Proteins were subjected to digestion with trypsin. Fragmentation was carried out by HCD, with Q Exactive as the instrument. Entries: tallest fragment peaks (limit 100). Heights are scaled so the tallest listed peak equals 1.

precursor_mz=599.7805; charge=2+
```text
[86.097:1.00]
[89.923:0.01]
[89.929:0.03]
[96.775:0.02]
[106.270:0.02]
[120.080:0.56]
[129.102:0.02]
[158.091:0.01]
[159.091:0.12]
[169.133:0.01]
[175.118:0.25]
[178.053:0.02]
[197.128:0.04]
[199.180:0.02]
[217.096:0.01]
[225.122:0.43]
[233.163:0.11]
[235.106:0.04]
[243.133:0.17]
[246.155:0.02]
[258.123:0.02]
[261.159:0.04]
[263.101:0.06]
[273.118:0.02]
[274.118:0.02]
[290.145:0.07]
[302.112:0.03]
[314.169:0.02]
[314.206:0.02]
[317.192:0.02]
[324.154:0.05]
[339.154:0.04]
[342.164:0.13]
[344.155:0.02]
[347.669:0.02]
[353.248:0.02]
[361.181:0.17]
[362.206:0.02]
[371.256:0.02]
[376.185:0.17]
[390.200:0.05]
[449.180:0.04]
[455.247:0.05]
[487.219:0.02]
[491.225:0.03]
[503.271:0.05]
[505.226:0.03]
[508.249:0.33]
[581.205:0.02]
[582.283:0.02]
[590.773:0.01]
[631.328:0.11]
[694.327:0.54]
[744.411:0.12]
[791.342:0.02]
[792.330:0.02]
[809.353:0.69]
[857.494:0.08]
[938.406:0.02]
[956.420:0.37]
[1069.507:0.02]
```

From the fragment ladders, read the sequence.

For precursor m/z 599.7805 and charge 2+: neutral mass 1197.546 Da.

Beginning at water plus a proton (19.018), read the y ions from the C-terminus:
y1 175.118: +156.100 = R
y2 290.145: +115.027 = D
y3 361.181: +71.036 = A
y4 508.249: +147.068 = F
y5 694.327: +186.078 = W
y6 809.353: +115.026 = D
y7 956.420: +147.067 = F
y8 1069.507: +113.087 = L/I
From the last y ion up to MH+: 129.05 = tentatively E

b ladder as read from the N-terminus, with a proton (1.007) as the base:
b2 243.133: +242.126 = a gap (could be E + L/I, or K + N, in either order)
b3 390.200: +147.067 = F
b4 505.226: +115.026 = D

That gives <129.05>LFDWFADR; these steps do not settle the rest. L is written for L/I.

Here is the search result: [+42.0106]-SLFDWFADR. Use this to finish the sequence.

[+42.0106]-S weighs 129.043, for the gap of 129.05.
The whole peptide comes to 1197.545 Da, against 1197.546 measured.

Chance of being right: 99%
Marked peaks:
mz,ion
175.118,y1
290.145,y2
361.181,y3
508.249,y4
694.327,y5
347.669,y5++
809.353,y6
956.420,y7
1069.507,y8
243.133,b2
390.200,b3
505.226,b4
158.091,y1-NH3
273.118,y2-NH3
344.155,y3-NH3
491.225,y4-NH3
339.154,y5-NH3++
791.342,y6-H2O
792.330,y6-NH3
938.406,y7-H2O
225.122,b2-H2O
487.219,b4-H2O
362.206,a3
590.773,prec-H2O++
233.163,LF-CO internal
235.106,FD-CO internal
261.159,LF internal
263.101,FD internal
274.118,DW-CO internal
302.112,DW internal
376.185,LFD internal
449.180,FDW internal
86.097,Imm-L/I
120.080,Imm-F
159.091,Imm-W